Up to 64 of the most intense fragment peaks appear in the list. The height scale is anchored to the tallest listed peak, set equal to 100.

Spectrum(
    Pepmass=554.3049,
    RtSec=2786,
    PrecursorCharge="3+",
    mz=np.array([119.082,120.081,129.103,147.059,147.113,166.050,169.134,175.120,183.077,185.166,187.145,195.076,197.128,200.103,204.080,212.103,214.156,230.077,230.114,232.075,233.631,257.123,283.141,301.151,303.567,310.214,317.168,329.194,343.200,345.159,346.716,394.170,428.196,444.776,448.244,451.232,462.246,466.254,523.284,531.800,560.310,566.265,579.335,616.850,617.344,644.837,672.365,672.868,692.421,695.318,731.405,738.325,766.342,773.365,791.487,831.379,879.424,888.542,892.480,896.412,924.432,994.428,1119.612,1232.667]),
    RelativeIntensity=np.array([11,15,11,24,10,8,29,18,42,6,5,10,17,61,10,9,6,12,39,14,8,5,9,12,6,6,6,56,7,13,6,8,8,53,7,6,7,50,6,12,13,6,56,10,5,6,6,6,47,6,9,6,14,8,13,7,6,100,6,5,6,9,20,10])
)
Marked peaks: {"169.134": "int PV-CO", "175.120": "y1", "183.077": "b2-NH3", "197.128": "int PV", "200.103": "b2", "204.080": "int GC[+71.0371]-CO", "212.103": "int QT-H2O", "230.114": "int QT", "232.075": "int GC[+71.0371]", "233.631": "y4++", "283.141": "b3-H2O", "301.151": "b3", "310.214": "int PVI", "329.194": "y3", "343.200": "int TQL", "345.159": "int LGC[+71.0371]", "346.716": "y6++", "428.196": "int GC[+71.0371]PV", "444.776": "y8++", "448.244": "y4-H2O", "466.254": "y4", "523.284": "y9-NH3++", "531.800": "y9++", "560.310": "y10++", "579.335": "y5", "616.850": "y11++", "672.365": "y12-NH3++", "672.868": "y12-NH3++ M+1", "692.421": "y6", "731.405": "y13++", "773.365": "b7", "791.487": "y7", "888.542": "y8", "1119.612": "y10"}
Hits:
1) AQTQLGC[+71.0371]PVIIHPGR | high
Formula: C72H121N23O20S
Bonds covered: 12 of 14
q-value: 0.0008
Protein: N-acetyltaurine hydrolase (PTER, A6QLJ8)
Protein positions: 190-204
Protein's organism: Bos taurus
Observed mass: 1659.893 Da
Order taken from the database: A1-Q2, P13-G14

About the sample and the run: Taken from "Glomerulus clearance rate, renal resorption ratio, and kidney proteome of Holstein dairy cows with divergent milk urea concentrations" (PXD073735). The sample comes from Bos taurus. Sample conditions: strain: German Holstein; material: kidney cortex and medulla; medium: total mixed ration, 15% crude protein. The digestion used trypsin. Acquisition was done on Q Exactive HF.